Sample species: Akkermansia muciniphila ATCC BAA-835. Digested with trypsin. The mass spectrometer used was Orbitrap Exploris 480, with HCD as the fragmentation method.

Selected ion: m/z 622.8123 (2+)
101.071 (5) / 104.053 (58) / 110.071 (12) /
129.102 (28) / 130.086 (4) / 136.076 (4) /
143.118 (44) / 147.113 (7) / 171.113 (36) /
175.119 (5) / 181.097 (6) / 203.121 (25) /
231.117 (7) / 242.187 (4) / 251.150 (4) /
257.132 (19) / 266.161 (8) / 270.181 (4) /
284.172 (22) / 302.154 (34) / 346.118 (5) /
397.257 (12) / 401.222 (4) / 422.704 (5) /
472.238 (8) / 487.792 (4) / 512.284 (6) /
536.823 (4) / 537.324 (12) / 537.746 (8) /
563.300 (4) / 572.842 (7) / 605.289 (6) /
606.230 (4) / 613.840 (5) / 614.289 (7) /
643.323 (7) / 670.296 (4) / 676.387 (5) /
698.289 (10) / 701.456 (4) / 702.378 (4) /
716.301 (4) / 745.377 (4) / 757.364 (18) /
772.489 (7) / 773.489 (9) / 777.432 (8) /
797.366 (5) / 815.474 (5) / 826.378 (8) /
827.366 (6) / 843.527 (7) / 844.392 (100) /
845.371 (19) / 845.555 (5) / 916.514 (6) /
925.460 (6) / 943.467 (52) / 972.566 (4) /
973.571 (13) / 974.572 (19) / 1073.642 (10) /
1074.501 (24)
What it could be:
1. GLMVSNMDLHK, probability 99%
Mods: none | Chemical formula: C52H89N15O16S2 | Monoisotopic mass: 1243.6053 Da | Precursor error: +3.8 ppm | Share of listed intensity explained: 67% | Bonds covered: 9 of 10 | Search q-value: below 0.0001 | Taxon: Akkermansia muciniphila | Neutral mass: 1243.610 Da | Stretches of unproven order: G1-L2
Peak labels:
101.071 (5) none / 104.053 (58) immonium M / 110.071 (12) immonium H /
129.102 (28) y1-H2O / 130.086 (4) y1-NH3 / 136.076 (4) none /
143.118 (44) a2 / 147.113 (7) y1 / 171.113 (36) b2 /
175.119 (5) none / 181.097 (6) none / 203.121 (25) MV-CO internal /
231.117 (7) MV internal / 242.187 (4) none / 251.150 (4) LH internal /
257.132 (19) none / 266.161 (8) y2-H2O / 270.181 (4) none /
284.172 (22) y2 / 302.154 (34) b3 / 346.118 (5) none /
397.257 (12) y3 / 401.222 (4) b4 / 422.704 (5) y7++ /
472.238 (8) y8++ / 487.792 (4) none / 512.284 (6) y4 /
536.823 (4) none / 537.324 (12) none / 537.746 (8) none /
563.300 (4) none / 572.842 (7) none / 605.289 (6) none /
606.230 (4) none / 613.840 (5) none / 614.289 (7) precursor-NH3++ /
643.323 (7) y5 / 670.296 (4) none / 676.387 (5) none /
698.289 (10) none / 701.456 (4) none / 702.378 (4) none /
716.301 (4) none / 745.377 (4) none / 757.364 (18) y6 /
772.489 (7) none / 773.489 (9) none / 777.432 (8) none /
797.366 (5) none / 815.474 (5) none / 826.378 (8) none /
827.366 (6) y7-NH3 / 843.527 (7) none / 844.392 (100) y7 /
845.371 (19) none / 845.555 (5) none / 916.514 (6) none /
925.460 (6) y8-H2O / 943.467 (52) y8 / 972.566 (4) none /
973.571 (13) none / 974.572 (19) none / 1073.642 (10) none /
1074.501 (24) y9